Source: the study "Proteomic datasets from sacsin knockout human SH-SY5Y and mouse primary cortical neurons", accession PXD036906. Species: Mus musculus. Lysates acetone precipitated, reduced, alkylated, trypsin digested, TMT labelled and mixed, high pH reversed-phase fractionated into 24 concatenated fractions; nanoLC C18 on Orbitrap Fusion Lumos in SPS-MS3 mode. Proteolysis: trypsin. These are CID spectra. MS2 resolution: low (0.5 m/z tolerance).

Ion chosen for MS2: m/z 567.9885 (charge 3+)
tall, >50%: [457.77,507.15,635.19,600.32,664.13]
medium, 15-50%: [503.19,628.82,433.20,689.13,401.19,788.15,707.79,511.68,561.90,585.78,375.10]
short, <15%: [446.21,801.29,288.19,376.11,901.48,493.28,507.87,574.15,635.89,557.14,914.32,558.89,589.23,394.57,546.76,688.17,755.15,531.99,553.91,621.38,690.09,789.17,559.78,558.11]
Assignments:
y2+ +LR 288.19
y3+ +S 375.10
y4+ +A 446.21
y5+ +G 503.19
y6+ +A 574.15
y7+ +D 689.13
y8+ +V 788.15
y8++ 394.57
y9+ +L 901.48
y10++ +L 507.87
b4+ 688.17
b5+ +L 801.29
b6+ +L 914.32
b7++ +V 507.15
b9++ +DA 600.32
b10++ +G 628.82
b11++ +A 664.13
b12++ +S 707.79
y6-NH3+ 557.14
b13-H2O++ 755.15
precursor-H2O+++ 561.90
y7+ isotope 690.09
y8+ isotope 789.17
Proposed peptide: [TMT6plex]-AVC[Carbamidomethyl]QLLVDAGASLR
Estimated confidence: almost certain, 99%
Error: -0.6 ppm
Backbone bonds with an ion: 9 of 13
Protein: Diacylglycerol kinase iota (Dgki, D3YWQ0)
Species: Mus musculus
Residues the ladder does not order: A1-Q4, L13-R14